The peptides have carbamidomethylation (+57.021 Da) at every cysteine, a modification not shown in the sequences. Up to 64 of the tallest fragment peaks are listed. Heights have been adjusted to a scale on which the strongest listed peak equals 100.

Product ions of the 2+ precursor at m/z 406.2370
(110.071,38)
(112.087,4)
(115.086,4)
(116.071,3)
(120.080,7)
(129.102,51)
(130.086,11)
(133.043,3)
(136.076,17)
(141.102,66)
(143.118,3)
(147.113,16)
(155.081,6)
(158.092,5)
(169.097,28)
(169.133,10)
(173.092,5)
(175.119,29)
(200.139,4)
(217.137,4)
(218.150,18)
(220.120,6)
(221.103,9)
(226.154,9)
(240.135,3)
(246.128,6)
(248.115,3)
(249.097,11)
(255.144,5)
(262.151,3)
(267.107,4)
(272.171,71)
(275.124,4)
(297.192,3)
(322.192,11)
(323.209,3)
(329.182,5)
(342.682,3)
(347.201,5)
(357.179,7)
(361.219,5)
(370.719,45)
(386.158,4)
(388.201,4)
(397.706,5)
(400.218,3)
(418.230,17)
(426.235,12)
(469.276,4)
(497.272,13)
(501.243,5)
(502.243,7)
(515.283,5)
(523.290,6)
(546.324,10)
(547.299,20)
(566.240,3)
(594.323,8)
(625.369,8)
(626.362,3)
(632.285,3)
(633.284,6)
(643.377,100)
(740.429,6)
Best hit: KAEAPPAK [85%]
Modified residues: none
Theoretical neutral mass: 810.4600 Da
Precursor error: -0.6 ppm
Bonds covered: 6 of 7
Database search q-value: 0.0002
Source protein: Titin (Ttn, A2ASS6)
Position in protein: 11222-11229
Residues whose order the peaks leave open: K1-A2
Ion assignments:
y1-H2O	129.102
y1-NH3	130.086
y1	147.113
b2	200.139
y2	218.150
b5-H2O^2	240.135
y3-H2O	297.192
b3	329.182
b4	400.218
a5	469.276
b5	497.272
b6	594.323

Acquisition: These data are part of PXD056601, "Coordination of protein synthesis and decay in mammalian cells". The sample under study is from Mus musculus. Proteolysis: trypsin. Spectra were recorded on Orbitrap Exploris 480 using HCD fragmentation.